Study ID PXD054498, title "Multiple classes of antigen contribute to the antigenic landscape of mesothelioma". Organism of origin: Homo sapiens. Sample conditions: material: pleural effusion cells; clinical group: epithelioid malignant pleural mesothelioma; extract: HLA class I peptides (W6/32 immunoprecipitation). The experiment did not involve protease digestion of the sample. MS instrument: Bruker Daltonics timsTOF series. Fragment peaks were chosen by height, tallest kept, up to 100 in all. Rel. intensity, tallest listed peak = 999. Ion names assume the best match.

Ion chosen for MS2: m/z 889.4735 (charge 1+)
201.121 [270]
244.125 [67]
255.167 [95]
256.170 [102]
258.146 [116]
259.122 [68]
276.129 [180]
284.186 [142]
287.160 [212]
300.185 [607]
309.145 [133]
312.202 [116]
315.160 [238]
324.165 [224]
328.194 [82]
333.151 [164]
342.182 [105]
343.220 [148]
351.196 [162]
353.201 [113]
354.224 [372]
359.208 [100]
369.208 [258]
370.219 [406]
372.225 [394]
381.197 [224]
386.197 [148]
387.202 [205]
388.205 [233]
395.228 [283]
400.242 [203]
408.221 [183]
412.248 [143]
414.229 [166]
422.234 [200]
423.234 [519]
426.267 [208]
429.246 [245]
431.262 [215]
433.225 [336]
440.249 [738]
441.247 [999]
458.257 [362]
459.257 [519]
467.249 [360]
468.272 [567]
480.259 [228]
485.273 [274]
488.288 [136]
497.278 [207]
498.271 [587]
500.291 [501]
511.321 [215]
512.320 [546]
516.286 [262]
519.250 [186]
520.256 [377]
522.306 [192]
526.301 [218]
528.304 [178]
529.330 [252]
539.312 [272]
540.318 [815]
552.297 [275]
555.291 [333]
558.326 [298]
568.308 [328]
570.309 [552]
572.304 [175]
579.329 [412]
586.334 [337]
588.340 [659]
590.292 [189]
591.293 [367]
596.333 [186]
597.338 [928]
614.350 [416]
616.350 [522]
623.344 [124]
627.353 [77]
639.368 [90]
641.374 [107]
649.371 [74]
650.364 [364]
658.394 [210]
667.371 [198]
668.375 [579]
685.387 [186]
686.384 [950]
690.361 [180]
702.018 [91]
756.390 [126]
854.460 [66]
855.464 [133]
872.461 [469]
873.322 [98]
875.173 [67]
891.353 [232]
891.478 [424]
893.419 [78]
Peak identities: 201.121 -> b2, 276.129 -> y2, 300.185 -> b3, 333.151 -> y3, 353.201 -> b4-18, 440.249 -> b5-18, 458.257 -> b5, 519.250 -> y5, 539.312 -> b6-18, 590.292 -> y6, 596.333 -> b7-18, 614.350 -> b7, 667.371 -> b8-18, 685.387 -> b8, 872.461 -> parent-17
Sequences that fit: {"SLVASVGAW": "99%"}
Calculated mass: 888.4705 Da
Precursor mass error: -4.8 ppm
Bond coverage: 7 of 8
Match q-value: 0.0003
Protein: Myeloid-associated differentiation marker (MYADM, Q96S97)
Position in protein: 52-60
Taxon: Homo sapiens
Measured neutral mass: 888.466 Da
Residues the ladder does not order: S1-L2